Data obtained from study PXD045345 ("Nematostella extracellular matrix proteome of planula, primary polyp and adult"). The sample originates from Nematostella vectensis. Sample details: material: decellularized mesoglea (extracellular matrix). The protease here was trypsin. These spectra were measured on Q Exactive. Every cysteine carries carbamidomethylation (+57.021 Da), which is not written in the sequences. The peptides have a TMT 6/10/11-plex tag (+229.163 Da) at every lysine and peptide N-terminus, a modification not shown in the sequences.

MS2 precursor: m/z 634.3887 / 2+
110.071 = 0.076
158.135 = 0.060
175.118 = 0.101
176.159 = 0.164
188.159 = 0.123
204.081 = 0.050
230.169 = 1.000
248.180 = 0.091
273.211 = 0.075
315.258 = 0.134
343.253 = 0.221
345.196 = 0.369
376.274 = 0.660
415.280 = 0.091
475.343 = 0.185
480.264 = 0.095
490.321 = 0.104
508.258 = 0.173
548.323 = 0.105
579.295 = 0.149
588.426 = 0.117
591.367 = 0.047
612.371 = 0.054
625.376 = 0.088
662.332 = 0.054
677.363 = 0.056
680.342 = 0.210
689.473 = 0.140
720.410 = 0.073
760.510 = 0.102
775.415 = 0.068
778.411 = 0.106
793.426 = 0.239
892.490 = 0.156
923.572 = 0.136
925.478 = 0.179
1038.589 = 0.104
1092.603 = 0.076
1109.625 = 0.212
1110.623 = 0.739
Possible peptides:
#1 DYATLVK | 99%
Modified residues: only the fixed ones | Theoretical neutral mass: 1266.7589 Da | Share of listed intensity explained: 56% | Backbone bonds with an ion: 6 of 6 | Protein: C3/C5 convertase (NvBf-1, B9X082) | Position in protein: 419-425 | Stretches of unproven order: none
Marked peaks: 230.17 -> intact tag | 345.20 -> b1 | 376.27 -> y1 | 475.34 -> y2 | 480.26 -> a2 | 508.26 -> b2 | 579.30 -> b3 | 588.43 -> y3 | 625.38 -> precursor-H2O++ | 662.33 -> b4-H2O | 680.34 -> b4 | 689.47 -> y4 | 760.51 -> y5 | 775.42 -> b5-H2O | 793.43 -> b5 | 892.49 -> b6 | 923.57 -> y6